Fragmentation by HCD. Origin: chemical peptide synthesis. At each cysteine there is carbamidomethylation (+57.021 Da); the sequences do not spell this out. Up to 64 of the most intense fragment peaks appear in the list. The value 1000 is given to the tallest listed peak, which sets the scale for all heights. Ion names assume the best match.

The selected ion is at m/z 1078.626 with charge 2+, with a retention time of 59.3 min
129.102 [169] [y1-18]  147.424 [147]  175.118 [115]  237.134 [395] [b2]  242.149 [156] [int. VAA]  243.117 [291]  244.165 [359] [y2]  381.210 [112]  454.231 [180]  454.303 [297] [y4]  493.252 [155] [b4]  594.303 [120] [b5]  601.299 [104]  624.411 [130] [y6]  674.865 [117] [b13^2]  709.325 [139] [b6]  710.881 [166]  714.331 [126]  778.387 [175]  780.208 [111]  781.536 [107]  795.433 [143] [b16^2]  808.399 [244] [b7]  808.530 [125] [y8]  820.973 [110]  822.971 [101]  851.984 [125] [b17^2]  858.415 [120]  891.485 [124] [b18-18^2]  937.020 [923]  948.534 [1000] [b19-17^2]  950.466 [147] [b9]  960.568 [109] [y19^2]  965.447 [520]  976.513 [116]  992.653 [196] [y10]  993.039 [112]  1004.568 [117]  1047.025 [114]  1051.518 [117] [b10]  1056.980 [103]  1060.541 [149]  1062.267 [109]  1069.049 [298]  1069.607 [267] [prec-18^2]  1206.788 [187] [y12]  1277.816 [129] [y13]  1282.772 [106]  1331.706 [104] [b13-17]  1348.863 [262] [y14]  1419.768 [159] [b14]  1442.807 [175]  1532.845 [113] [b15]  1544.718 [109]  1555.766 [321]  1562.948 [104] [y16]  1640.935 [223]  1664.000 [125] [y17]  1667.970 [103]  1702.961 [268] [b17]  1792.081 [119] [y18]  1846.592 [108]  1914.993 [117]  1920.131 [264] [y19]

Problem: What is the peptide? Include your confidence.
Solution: {"HVQQTDVAATLAIALGLPIPK": "99%"}

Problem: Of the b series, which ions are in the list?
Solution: b2, b4, b5, b6, b7, b9, b10, b13, b14, b15, b16 and b17.

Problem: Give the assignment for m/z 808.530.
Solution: The ion at m/z 808.530 is y8, corresponding to the last 8 residues (ALGLPIPK), charge 1+.